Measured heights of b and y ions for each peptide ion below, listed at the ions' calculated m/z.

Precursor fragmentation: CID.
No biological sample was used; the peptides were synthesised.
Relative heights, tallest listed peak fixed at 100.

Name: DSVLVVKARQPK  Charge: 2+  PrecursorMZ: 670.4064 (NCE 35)
  244.166 <5> y2
  302.135 <14> b3
  371.229 <2> b7++
  406.747 <2> b8++
  413.767 <2> y7++
  415.219 <16> b4
  463.301 <9> y8++
  484.798 <2> b9++
  514.287 <11> b5
  519.843 <21> y9++
  528.325 <18> y4
  548.827 <31> b10++
  569.377 <10> y10++
  597.354 <2> b11++
  599.362 <65> y5
  613.356 <100> b6
  727.457 <25> y6
  812.488 <16> b8
  826.526 <45> y7
  925.594 <18> y8
  968.589 <14> b9
  1038.678 <9> y9
  1096.647 <24> b10

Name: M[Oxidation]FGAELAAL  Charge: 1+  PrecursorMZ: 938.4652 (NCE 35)
  423.170 <2> b4
  516.303 <2> y5
  552.212 <7> b5
  587.340 <1> y6
  644.361 <3> y7
  665.296 <22> b6
  736.333 <63> b7
  791.430 <2> y8
  807.371 <100> b8

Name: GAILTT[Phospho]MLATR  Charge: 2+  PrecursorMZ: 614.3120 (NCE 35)
  175.119 <6> y1
  242.150 <19> b3
  276.167 <45> y2
  296.168 <2> y5++
  347.204 <100> y3
  355.234 <13> b4
  386.675 <18> y6++
  456.282 <11> b5
  460.288 <48> y4
  493.741 <35> y8++
  550.283 <54> y9++
  585.801 <49> y10++
  591.328 <96> y5
  637.296 <2> b6
  768.336 <11> b7
  772.342 <13> y6
  873.390 <28> y7
  881.420 <27> b8
  952.457 <28> b9
  986.474 <10> y8
  1053.505 <15> b10
  1099.558 <2> y9

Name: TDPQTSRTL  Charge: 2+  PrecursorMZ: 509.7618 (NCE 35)
  217.082 <2> b2
  233.150 <2> y2
  393.691 <4> b7++
  401.725 <100> y7++
  444.215 <4> b8++
  476.283 <2> y4
  577.330 <4> y5
  786.374 <3> b7
  802.442 <6> y7